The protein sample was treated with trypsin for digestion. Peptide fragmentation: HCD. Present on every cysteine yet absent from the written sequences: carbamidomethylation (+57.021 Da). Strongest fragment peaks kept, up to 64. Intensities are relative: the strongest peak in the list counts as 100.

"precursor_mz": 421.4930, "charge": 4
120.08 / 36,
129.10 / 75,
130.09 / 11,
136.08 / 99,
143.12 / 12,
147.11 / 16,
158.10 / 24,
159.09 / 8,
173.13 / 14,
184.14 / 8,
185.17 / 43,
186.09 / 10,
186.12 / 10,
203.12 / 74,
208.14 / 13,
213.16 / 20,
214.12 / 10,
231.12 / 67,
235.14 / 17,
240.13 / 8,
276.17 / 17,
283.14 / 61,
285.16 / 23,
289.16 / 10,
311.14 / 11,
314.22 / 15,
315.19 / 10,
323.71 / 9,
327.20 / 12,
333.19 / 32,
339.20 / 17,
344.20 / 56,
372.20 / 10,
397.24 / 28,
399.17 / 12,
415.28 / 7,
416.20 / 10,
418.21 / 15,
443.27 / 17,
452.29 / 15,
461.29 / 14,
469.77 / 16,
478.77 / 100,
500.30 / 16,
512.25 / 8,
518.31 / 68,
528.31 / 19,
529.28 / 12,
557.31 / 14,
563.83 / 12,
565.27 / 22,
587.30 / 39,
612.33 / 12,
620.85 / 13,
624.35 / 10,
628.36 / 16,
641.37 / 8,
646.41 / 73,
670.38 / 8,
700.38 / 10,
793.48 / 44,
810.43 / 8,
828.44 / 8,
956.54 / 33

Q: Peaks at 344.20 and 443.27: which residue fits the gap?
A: The match is valine (V): gap 99.07, residue mass 99.07.

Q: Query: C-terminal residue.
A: Lysine, i.e. K.

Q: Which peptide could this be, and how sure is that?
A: MVLVNAVYFKGKWK - 99%

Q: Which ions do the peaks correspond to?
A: 120.08 is imm F | 129.10 is y1-H2O+ | 130.09 is y1-NH3+ | 136.08 is imm Y | 147.11 is y1+ | 159.09 is imm W | 185.17 is int. VL-CO | 186.09 is int. NA | 186.12 is int. KG | 203.12 is a2+ | 213.16 is int. VL | 214.12 is int. VN | 231.12 is b2+ | 276.17 is int. FK | 283.14 is int. YF-CO | 285.16 is int. VNA | 311.14 is int. YF | 314.22 is int. KGK | 323.71 is y5++ | 327.20 is int. LVN | 333.19 is y2+ | 344.20 is b3+ | 372.20 is int. GKW | 397.24 is y6++ | 415.28 is a4+ | 443.27 is b4+ | 461.29 is y3+ | 478.77 is y7++ | 500.30 is y4-H2O+ | 518.31 is y4+ | 528.31 is y8++ | 557.31 is b5+ | 563.83 is y9++ | 612.33 is y10-NH3++ | 620.85 is y10++ | 646.41 is y5+ | 670.38 is y11++ | 793.48 is y6+ | 956.54 is y7+

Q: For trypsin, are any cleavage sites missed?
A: It contains 2, located after K10 and K12.